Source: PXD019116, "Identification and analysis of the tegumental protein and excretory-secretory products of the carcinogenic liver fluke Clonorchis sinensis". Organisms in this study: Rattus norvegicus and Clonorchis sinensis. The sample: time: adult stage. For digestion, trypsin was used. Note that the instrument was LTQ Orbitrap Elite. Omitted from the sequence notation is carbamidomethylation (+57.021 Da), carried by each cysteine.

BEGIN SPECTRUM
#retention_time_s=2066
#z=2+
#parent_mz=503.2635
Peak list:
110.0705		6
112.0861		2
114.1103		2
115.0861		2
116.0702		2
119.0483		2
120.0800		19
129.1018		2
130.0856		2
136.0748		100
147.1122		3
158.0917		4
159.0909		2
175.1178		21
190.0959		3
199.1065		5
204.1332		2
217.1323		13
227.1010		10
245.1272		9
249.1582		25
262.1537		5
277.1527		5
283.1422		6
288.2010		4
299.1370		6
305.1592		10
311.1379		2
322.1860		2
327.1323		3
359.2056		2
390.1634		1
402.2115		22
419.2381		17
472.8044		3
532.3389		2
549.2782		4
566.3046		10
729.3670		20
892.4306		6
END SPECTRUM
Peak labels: 112.0861 -> Imm-R-NH3, 120.0800 -> Imm-F, 136.0748 -> Imm-Y, 158.0917 -> y1-NH3+, 175.1178 -> y1+, 217.1323 -> internal-FP-CO, 245.1272 -> internal-FP, 249.1582 -> a2+, 277.1527 -> b2+, 283.1422 -> internal-YF-CO, 299.1370 -> internal-YY-CO, 305.1592 -> y2-NH3+, 311.1379 -> internal-YF, 322.1860 -> y2+, 327.1323 -> internal-YY, 402.2115 -> y3-NH3+, 419.2381 -> y3+, 549.2782 -> y4-NH3+, 566.3046 -> y4+, 729.3670 -> y5+, 892.4306 -> y6+
Peptide: LYYFPFR
ID confidence: very high
PTMs: none; Precursor mass error: +0.5 ppm; Explained intensity: 84%; Bond coverage: 6 of 6; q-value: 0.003; Measured neutral mass: 1004.512 Da; Order taken from the database: none